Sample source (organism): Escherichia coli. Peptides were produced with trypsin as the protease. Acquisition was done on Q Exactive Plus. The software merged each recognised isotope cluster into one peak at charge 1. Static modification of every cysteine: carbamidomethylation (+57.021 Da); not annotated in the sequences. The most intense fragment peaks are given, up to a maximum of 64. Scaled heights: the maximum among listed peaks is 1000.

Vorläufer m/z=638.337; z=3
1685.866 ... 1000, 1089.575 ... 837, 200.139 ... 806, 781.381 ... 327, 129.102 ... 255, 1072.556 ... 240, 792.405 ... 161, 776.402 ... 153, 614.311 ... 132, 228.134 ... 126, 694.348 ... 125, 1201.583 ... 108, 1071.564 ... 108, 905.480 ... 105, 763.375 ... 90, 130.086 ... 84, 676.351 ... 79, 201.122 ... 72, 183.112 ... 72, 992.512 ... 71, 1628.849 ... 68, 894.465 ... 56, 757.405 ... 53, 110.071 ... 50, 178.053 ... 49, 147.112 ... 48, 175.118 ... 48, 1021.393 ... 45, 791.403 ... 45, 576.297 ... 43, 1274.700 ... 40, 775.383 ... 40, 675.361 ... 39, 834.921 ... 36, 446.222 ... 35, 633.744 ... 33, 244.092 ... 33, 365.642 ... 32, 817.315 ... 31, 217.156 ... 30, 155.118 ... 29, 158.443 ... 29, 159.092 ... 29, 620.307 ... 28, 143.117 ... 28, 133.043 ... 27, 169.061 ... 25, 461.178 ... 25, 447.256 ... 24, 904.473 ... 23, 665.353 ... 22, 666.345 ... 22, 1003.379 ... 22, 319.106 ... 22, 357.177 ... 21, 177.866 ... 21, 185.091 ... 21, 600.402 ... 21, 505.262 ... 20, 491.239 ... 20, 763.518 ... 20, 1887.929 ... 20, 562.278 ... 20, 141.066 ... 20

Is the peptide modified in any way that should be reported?
None.

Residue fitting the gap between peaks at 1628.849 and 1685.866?
Gap 57.017: glycine (G), residue mass 57.021.

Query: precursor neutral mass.
Mass (neutral) 1911.989 Da, computed as (m/z − 1.00728) × 3.

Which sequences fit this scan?
1. NIGDALKEPAQSLAESAAK (almost certain, 99%)

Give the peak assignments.
129.102 y1-H2O
130.086 y1-NH3
147.112 y1
200.139 a2
201.122 y2-NH3
228.134 b2
244.092 int(GDA)
357.177 int(IGDA)
505.262 y5
576.297 y6
665.353 y13^2
757.405 y15^2
776.402 y8
834.921 y17-NH3^2
904.473 y9
992.512 b10-NH3
1072.556 y11
1628.849 y16
1685.866 y17

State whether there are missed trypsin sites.
Missed sites: 1, after K7.

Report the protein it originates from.
Phosphotransferase RcsD (rcsD, P39838), residues 468 to 486.

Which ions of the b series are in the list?
b2.

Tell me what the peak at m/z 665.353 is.
The peak at m/z 665.353 is the ion y13^2, which here means the last 13 residues (KEPAQSLAESAAK), charge 2+.